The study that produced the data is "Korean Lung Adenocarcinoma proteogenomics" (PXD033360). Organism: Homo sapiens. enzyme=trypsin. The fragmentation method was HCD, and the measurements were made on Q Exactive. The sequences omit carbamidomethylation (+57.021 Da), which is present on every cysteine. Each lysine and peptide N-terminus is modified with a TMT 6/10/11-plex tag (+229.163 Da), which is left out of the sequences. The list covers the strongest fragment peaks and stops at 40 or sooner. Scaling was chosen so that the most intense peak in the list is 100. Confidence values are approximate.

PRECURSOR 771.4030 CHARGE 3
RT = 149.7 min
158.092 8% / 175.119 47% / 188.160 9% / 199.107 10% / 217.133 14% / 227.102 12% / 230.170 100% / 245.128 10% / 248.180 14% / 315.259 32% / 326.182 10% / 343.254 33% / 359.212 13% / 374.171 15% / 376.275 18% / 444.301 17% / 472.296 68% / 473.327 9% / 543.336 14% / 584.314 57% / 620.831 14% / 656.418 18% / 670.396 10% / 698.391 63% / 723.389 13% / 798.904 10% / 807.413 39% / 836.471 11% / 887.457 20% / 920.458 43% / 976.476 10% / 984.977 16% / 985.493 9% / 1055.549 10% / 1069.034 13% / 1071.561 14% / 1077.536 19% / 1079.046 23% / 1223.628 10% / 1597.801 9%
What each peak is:
mz,ion
230.170,cleaved tag
472.296,b2
698.391,b4
584.314,y6
175.119,y1
920.458,y16 2+
807.413,y14 2+
343.254,b1
315.259,a1
444.301,a2
984.977,y17 2+
374.171,int EPF
620.831,y11 2+
1071.561,b7
217.133,int PF-CO
723.389,y7-NH3
227.102,int EP
836.471,y8-NH3
245.128,int PF
326.182,y3-NH3
798.904,y14-NH3 2+
1223.628,y11-NH3
199.107,int EP-CO
670.396,a4
158.092,y1-NH3
Ranking:
#1 IEPEPFENCLLRPGSPAR isolated at M+1	uncertain, 40%
Observed mass: 2311.187 Da (M+1 peak)